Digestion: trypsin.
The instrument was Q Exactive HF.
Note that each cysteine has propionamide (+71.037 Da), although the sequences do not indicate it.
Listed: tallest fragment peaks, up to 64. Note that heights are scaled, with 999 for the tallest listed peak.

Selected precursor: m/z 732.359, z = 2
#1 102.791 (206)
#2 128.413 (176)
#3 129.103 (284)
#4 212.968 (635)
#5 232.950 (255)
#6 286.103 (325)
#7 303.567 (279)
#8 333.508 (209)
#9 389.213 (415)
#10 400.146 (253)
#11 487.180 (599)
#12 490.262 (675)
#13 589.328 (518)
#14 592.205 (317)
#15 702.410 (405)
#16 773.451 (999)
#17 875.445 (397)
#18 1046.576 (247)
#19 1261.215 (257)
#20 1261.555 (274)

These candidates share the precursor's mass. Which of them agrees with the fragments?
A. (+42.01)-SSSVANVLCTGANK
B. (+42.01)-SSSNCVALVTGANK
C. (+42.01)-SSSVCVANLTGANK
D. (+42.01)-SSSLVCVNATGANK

The answer is B.

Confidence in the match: 99%
Peak assignments: 389.213: y4 | 490.262: y5 +T | 589.328: y6 +V | 702.410: y7 +L | 773.451: y8 +A | 1046.576: y10 +CV | 592.205: b5 | 129.103: y1-H2O | 286.103: b3-H2O | 400.146: b4-H2O